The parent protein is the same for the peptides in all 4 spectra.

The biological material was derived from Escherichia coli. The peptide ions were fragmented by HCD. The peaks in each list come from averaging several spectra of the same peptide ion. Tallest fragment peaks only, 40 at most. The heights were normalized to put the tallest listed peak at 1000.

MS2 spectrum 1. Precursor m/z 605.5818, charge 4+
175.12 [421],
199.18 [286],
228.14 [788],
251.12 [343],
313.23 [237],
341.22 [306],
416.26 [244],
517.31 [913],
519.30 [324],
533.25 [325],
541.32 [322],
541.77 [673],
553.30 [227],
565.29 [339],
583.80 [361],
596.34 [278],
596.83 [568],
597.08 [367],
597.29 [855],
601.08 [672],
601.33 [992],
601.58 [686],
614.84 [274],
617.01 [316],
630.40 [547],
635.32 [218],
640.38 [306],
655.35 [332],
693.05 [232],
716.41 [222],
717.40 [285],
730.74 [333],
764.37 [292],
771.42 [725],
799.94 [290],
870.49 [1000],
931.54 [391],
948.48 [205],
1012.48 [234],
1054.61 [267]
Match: QTLIDHLNQKNSGPDKLTLQR, high, 99%
Annotation:
y1 175.12
int(LN) 228.14
y3 416.26
y4 517.31
b5-H2O 553.30
b10^2+ 596.34
prec-H2O^4+ 601.08
prec-NH3^4+ 601.33
prec-NH3^4+ isotope 601.58
y11^2+ 614.84
y16^3+ 617.01
y5 630.40
y17^3+ 655.35
y18^3+ 693.05
y19^3+ 730.74
y14^2+ 799.94

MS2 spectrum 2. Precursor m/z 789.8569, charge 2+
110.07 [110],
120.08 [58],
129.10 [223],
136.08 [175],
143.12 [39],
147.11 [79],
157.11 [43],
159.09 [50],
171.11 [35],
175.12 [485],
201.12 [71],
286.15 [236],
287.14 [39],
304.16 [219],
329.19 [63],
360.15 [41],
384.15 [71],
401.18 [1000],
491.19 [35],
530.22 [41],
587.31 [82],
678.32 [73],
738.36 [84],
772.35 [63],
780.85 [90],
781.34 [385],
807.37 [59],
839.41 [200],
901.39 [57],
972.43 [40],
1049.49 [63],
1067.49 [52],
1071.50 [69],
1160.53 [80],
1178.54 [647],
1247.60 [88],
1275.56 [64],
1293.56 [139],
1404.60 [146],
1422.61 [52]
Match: REN[Deamidated]ELEEAVMSDR, high, 99%
Annotation:
int(AV-CO) 143.12
y1-H2O 157.11
int(AV) 171.11
y1 175.12
b2 286.15
y3-NH3 360.15
b3-NH3 384.15
b3 401.18
y4-NH3 491.19
b4 530.22
y6 678.32
b6 772.35
prec-H2O^2+ 780.85
prec-NH3^2+ 781.34
y7 807.37
b7 901.39
b8 972.43
y9 1049.49
b9 1071.50
y10-H2O 1160.53
y10 1178.54
y11-H2O 1275.56
y11 1293.56
b12 1404.60
y12 1422.61

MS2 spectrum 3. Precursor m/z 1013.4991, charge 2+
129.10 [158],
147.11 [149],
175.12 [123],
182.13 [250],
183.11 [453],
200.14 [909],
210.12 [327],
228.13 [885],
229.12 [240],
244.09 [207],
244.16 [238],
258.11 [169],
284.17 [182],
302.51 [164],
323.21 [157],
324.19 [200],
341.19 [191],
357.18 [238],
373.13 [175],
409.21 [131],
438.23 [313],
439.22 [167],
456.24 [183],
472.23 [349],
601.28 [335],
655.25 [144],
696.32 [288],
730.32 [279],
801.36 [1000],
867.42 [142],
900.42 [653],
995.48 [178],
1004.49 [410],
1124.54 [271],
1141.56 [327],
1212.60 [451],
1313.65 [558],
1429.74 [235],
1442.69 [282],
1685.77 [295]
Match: QVIDQETAQLVAEEMGHK, high, 99%
Annotation:
y1-H2O 129.10
y1 147.11
a2 200.14
b2-H2O 210.12
b2 228.13
int(ID) 229.12
int(DQ) 244.09
int(QE) 258.11
y2 284.17
b3-H2O 323.21
b3-NH3 324.19
int(IDQ) 357.18
int(DQE) 373.13
b4-H2O 438.23
b4-NH3 439.22
b4 456.24
y4 472.23
y5 601.28
b6-NH3 696.32
y6 730.32
y7 801.36
b8-H2O 867.42
y8 900.42
b9-H2O 995.48
prec-H2O^2+ 1004.49
y10-NH3 1124.54
y10 1141.56
y11 1212.60
y12 1313.65
y13 1442.69

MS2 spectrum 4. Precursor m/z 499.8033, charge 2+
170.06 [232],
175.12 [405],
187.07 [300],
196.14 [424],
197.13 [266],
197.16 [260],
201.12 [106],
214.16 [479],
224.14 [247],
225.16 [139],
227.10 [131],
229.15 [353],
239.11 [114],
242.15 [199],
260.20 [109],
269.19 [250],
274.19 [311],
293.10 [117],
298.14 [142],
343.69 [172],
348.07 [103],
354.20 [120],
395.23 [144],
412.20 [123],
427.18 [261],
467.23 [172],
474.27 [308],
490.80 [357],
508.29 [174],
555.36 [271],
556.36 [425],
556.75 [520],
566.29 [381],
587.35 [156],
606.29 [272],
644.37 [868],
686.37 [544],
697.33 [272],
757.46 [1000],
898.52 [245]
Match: QIIGLAEVR, high, 99%
Annotation:
y1 175.12
a2 214.16
b2-H2O 224.14
b2 242.15
y2 274.19
b4-NH3 395.23
y4 474.27
prec-H2O^2+ 490.80
y5 587.35
y6 644.37
y7 757.46

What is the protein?
Translation initiation factor IF-2 (infB, P0A705).

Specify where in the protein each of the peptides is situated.
QTLIDHLNQKNSGPDKLTLQR (43-63), QVIDQETAQLVAEEMGHK (347-364), RENELEEAVMSDR (369-381), QIIGLAEVR (793-801).

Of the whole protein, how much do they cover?
Coverage 7% (61/890 residues).